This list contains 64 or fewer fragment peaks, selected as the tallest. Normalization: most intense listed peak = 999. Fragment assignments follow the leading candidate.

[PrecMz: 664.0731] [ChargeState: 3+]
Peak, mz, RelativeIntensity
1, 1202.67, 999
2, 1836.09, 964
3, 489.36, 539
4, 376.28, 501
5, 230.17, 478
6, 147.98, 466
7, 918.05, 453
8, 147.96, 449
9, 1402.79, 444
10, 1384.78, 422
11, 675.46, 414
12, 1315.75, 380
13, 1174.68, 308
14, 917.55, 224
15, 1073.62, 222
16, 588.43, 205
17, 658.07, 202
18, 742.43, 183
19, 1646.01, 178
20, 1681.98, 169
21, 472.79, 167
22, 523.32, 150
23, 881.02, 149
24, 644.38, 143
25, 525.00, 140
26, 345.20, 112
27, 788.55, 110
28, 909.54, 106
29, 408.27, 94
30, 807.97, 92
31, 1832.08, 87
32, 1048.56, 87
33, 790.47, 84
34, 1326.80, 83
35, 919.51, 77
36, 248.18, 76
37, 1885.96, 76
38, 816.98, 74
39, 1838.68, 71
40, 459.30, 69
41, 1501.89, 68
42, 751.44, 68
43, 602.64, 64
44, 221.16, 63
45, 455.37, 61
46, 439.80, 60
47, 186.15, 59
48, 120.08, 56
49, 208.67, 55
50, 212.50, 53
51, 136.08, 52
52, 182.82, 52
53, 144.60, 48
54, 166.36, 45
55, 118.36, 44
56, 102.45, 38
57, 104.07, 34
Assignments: 230.17 -> cleaved tag, 345.20 -> b1, 376.28 -> y1, 408.27 -> b3^2+, 459.30 -> y6^2+, 472.79 -> b4^2+, 489.36 -> y2, 588.43 -> y3, 658.07 -> prec-H2O^3+, 675.46 -> y4, 742.43 -> b9-H2O^2+, 751.44 -> b9^2+, 788.55 -> y5, 807.97 -> b10^2+, 1073.62 -> b5, 1174.68 -> a6, 1202.67 -> b6, 1315.75 -> b7, 1384.78 -> b8-H2O, 1402.79 -> b8, 1646.01 -> y10
Leading candidate: [+229.1629]-DK[+229.1629]LEEELSVLK[+229.1629] [99%]
Theoretical neutral mass: 1989.1966 Da | Precursor error: +0.4 ppm | Intensity explained: 55% | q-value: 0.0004 | Source protein: Golgin A4 (GOLGA4, A0A8P0PQR9) | Species: Canis lupus | Order taken from the database: K2-L3

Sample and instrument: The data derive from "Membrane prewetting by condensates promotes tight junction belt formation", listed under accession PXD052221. organism=Canis lupus familiaris. Digested with trypsin. The measurements were made on Orbitrap Fusion Lumos.